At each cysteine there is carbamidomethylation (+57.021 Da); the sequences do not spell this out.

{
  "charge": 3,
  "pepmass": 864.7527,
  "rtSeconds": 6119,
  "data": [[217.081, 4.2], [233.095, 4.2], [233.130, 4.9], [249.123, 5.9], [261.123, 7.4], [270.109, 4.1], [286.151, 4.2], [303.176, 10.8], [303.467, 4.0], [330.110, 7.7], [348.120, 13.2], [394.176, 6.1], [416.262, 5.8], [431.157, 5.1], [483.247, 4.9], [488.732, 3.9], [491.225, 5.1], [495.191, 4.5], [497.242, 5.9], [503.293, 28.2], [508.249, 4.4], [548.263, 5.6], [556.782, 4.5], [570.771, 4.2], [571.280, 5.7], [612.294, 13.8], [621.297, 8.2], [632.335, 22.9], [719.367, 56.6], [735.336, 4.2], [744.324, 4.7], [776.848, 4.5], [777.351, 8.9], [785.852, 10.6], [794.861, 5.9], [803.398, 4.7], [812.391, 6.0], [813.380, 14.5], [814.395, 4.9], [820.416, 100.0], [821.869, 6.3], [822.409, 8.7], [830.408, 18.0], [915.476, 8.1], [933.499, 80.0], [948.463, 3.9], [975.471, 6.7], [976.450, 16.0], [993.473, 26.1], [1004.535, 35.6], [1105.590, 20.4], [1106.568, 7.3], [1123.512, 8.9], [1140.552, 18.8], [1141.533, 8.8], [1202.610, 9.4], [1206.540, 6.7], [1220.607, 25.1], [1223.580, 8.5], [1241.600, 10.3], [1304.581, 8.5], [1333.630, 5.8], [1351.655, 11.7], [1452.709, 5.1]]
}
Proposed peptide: QELHGPPAYFTMDTALTSESIQR
Estimated confidence: 99%
Other possibilities: none close
Elemental formula: C113H174N30O38S | Calculated monoisotopic mass: 2591.2326 Da | Error: +1.4 ppm | Bonds covered: 15 of 22 | Source protein: Metal-dependent hydrolase (BATR1942_01415, A0ABM5LTS1) | Position in protein: 206-228 | Precursor neutral mass: 2591.236 Da | Order not fixed by the main ion series: Q1-H4, G5-A8, Q22-R23
Fragment assignments: [(303.18, "y2 +QR"), (416.26, "y3 +I"), (503.29, "y4 +S"), (632.34, "y5 +E"), (719.37, "y6 +S"), (820.42, "y7 +T"), (933.50, "y8 +L"), (1004.54, "y9 +A"), (1105.59, "y10 +T"), (1220.61, "y11 +D"), (1351.66, "y12 +M"), (1452.71, "y13 +T"), (508.25, "b4"), (830.41, "b8"), (993.47, "b9 +Y"), (497.24, "b9^2"), (1140.55, "b10 +F"), (570.77, "b10^2"), (1241.60, "b11 +T"), (621.30, "b11^2"), (744.32, "b13^2 +MD"), (794.86, "b14^2 +T"), (286.15, "y2-NH3"), (803.40, "y7-NH3"), (915.48, "y8-H2O"), (1202.61, "y11-H2O"), (1333.63, "y12-H2O"), (491.23, "b4-NH3"), (812.39, "b8-H2O"), (813.38, "b8-NH3"), (975.47, "b9-H2O"), (976.45, "b9-NH3"), (488.73, "b9-NH3^2"), (1123.51, "b10-NH3"), (1223.58, "b11-H2O"), (612.29, "b11-H2O^2"), (735.34, "b13-H2O^2"), (785.85, "b14-H2O^2"), (821.87, "b15-NH3^2"), (217.08, "int. DT"), (233.10, "int. TM"), (249.12, "int. FT"), (330.11, "int. TMD-H2O"), (348.12, "int. TMD"), (495.19, "int. FTMD")]

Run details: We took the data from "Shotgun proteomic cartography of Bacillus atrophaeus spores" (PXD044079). The sample originates from Bacillus atrophaeus ATCC 9372. Recorded for this sample: strain: ATCC 9372; material: spores; extract: SDS-PAGE single band, trypsin digest. Digest: trypsin. Acquisition was done on Q Exactive HF.